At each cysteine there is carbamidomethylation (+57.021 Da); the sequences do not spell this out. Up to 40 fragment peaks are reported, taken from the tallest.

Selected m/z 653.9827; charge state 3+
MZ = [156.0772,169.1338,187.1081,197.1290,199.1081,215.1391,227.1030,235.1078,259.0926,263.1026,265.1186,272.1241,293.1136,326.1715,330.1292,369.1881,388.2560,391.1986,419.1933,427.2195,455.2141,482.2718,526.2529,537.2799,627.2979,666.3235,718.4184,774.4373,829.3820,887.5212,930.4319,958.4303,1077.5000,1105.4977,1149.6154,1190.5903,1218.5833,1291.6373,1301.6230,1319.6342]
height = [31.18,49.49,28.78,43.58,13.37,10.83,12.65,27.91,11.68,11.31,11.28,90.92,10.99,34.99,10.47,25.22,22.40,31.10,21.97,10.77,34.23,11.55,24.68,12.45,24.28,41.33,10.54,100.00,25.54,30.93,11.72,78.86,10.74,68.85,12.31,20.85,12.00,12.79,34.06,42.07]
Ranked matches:
* GPRPEEYEFLTPVEEAP 99%
Mods: none | Theoretical neutral mass: 1958.9262 Da | Mass error: +0.0 ppm | Bond coverage: 8 of 16 | Species: Mus musculus | Residues whose order the peaks leave open: G1-E5, P12-E15, A16-P17
Matched peaks:
y2	187.11
internal PVE	326.17
internal EEA	330.13
internal TPVE	427.22
internal PVEE	455.21
y5-H2O	526.25
b5	537.28
b6	666.32
b7	829.38
a8	930.43
b8	958.43
a9	1077.50
b9	1105.50
a10	1190.59
b10	1218.58
a11	1291.64
b11-H2O	1301.62
b11	1319.63

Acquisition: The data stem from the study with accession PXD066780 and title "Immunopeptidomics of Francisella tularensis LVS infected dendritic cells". Digestion protocol: none (no protease). The instrument was Q Exactive.